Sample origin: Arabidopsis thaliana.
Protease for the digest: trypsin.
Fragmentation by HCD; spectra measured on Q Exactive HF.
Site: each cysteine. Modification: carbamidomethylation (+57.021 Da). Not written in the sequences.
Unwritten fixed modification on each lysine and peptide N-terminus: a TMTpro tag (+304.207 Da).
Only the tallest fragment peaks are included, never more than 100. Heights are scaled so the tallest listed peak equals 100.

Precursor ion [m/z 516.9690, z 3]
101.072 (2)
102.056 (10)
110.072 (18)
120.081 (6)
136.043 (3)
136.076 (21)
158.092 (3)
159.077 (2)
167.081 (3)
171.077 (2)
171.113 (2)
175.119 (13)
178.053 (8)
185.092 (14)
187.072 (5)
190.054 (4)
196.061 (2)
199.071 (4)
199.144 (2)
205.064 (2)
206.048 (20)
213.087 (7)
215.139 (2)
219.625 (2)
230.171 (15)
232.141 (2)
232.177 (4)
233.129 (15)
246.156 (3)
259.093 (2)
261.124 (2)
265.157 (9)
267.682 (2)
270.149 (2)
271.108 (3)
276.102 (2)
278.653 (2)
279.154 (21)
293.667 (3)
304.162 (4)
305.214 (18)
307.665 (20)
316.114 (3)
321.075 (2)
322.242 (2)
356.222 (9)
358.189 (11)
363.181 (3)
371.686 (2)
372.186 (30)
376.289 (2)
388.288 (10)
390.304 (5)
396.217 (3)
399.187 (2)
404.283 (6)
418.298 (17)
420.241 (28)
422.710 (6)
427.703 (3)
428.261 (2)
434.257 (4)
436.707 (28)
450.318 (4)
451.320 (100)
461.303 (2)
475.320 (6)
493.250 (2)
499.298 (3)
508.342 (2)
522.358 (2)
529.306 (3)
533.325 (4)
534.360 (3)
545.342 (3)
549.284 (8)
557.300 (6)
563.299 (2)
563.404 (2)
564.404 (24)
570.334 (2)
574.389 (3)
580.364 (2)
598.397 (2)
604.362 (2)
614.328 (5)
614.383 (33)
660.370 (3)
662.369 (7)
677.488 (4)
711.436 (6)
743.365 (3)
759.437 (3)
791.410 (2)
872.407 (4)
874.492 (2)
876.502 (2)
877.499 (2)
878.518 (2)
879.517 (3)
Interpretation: DHGEEILK (very high)
Modified residues: only the fixed ones | Molecular formula: C56[13C]14H115N13[15N]4O21 | Share of listed intensity explained: 47% | Bonds covered: 7 of 7 | Neutral mass: 1547.885 Da | Cleavage: one end was not made by the enzyme
Peak annotations:
451.32  y1
564.40  y2
677.49  y3
420.24  b1
557.30  b2
279.15  b2(2+)
614.33  b3
307.67  b3(2+)
743.37  b4
372.19  b4(2+)
872.41  b5
436.71  b5(2+)
493.25  b6(2+)
270.15  b2-H2O(2+)
363.18  b4-H2O(2+)
427.70  b5-H2O(2+)
529.31  a2
159.08  internal-GE-CO
187.07  internal-GE
259.09  internal-EE
316.11  internal-GEE
102.06  imm(E)
110.07  imm(H)
305.21  cleaved tag